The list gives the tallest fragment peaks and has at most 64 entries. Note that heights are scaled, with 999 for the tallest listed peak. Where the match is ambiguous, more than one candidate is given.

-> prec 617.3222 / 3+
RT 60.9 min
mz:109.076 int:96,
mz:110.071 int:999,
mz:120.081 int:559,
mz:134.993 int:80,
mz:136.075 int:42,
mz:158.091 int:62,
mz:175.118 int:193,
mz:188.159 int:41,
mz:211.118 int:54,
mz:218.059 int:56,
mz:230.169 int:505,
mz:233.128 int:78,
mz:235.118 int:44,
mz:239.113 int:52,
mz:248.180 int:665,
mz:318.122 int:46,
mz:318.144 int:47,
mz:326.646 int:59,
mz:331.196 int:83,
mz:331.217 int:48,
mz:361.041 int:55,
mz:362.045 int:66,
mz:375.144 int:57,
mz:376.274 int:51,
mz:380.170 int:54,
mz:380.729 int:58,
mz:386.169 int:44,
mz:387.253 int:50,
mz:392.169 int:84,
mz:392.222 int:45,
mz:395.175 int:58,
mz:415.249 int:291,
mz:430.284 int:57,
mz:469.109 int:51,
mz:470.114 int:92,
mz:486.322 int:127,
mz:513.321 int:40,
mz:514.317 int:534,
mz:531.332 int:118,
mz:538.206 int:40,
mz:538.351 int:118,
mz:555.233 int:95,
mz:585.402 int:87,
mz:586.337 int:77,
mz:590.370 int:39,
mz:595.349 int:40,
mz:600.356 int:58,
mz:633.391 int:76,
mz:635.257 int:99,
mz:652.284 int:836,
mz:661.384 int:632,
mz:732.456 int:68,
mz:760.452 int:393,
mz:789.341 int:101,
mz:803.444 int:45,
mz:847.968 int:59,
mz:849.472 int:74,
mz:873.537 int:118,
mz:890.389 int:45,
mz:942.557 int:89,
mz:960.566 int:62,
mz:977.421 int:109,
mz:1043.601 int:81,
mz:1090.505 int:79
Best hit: (+229.16)-GQVFVLSTHPYGC(+57.02)R
Posterior probability: 0.99
Calculated mass: 1848.9508 Da | Matched intensity: 74% | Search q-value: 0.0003 | Protein match: Pumilio homolog 2 (Pum2, Q80U58) | Position in protein: 875-888
Fragment assignments:
| m/z | ion |
|---|---|
| 110.071 | imm. H |
| 652.284 | y_5 |
| 661.384 | b_4 |
| 120.081 | imm. F |
| 514.317 | b_3 |
| 230.169 | cleaved tag |
| 760.452 | b_5 |
| 415.249 | b_2 |
| 175.118 | y_1 |
| 486.322 | a_3 |
| 873.537 | b_6 |
| 977.421 | y_8 |
| 789.341 | y_6 |
| 635.257 | y_5-NH3 |
| 555.233 | y_4 |
| 942.557 | b_7-H2O |
| 392.169 | y_3 |
| 1043.601 | b_8-H2O |
| 1090.505 | y_9 |
| 633.391 | a_4 |
| 732.456 | a_5 |
| 960.566 | b_7 |
| 158.091 | y_1-NH3 |
| 326.646 | y_5 2+ |
| 395.175 | y_6 2+ |
| 375.144 | y_3-NH3 |
| 218.059 | internal GC(+57.02) |
| 211.118 | internal TH-CO |
| 239.113 | internal TH |
| 387.253 | a_2 |
| 318.144 | internal PYG |
| 318.122 | y_2-NH3 |
| 890.389 | y_7 |
| 235.118 | internal HP |
| 136.075 | imm. Y |
| 538.206 | y_4-NH3 |

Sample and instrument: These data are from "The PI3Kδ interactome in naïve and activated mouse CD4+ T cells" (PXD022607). This sample is of Mus musculus origin. Conditions of this sample: material: CD4+ T cell blasts; extract: streptavidin affinity purification; mixed: p110δ-AviTag vs control pull-down, unstimulated vs TCR-stimulated. Enzyme: trypsin. Spectra from Q Exactive Plus, fragmentation method HCD.